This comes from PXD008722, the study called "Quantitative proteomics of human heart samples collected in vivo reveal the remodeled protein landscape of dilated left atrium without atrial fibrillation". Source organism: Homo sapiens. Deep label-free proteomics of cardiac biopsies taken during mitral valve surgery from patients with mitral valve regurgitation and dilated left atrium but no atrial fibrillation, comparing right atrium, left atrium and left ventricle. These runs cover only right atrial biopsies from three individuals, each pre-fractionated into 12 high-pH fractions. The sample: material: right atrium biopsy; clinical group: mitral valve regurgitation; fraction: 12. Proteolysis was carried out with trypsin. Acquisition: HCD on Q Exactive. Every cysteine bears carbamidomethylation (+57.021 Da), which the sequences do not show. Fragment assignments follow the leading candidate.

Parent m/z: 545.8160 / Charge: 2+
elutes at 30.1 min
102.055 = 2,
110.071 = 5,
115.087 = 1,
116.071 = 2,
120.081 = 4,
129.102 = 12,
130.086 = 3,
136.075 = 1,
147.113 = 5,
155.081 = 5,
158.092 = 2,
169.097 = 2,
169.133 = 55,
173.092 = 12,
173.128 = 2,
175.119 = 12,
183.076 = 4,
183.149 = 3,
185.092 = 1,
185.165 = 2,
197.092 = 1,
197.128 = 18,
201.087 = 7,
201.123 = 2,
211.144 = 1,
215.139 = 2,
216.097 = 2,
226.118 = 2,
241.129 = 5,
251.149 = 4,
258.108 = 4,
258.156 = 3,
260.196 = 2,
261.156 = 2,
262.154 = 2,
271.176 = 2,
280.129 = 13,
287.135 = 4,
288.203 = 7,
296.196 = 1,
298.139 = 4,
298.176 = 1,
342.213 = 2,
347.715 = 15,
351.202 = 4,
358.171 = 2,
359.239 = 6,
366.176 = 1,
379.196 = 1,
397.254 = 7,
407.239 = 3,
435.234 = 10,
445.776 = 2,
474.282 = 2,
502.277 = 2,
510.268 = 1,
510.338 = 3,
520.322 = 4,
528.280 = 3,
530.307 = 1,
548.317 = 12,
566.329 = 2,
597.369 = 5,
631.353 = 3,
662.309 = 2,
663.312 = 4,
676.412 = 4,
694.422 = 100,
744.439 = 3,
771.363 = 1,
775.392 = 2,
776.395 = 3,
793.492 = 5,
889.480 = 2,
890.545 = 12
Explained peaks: y(1) = 147.113, y(2) = 260.196, y(3) = 397.254, y(4) = 510.338, y(5) = 597.369, y(6) = 694.422, y(6)++ = 347.715, y(7) = 793.492, y(8) = 890.545, y(8)++ = 445.776, b(2) = 201.087, b(3) = 298.139, y(1)-H2O = 129.102, y(1)-NH3 = 130.086, y(6)-H2O = 676.412, b(2)-H2O = 183.076, b(3)-H2O = 280.129, b(4)-H2O = 379.196, a(1) = 102.055, a(2) = 173.092, internal-AP = 169.097, internal-PV-CO = 169.133, internal-SL-CO = 173.128, internal-PS = 185.092, internal-PV = 197.128, internal-SL = 201.123, internal-LH = 251.149, internal-PSL = 298.176, internal-PSLH = 435.234, internal-PSLHL = 548.317, internal-PVPSLH = 631.353, immonium H = 110.071
Sequence: EAPVPSLHLK
Confidence in the match: 99%
Other candidates: nothing close
Mods: none; Monoisotopic mass: 1089.6182 Da; Mass error: -0.7 ppm; Intensity explained: 73%; Bond coverage: 8 of 9; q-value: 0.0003; Species: Homo sapiens; Neutral mass: 1089.617 Da; Stretches of unproven order: E1-A2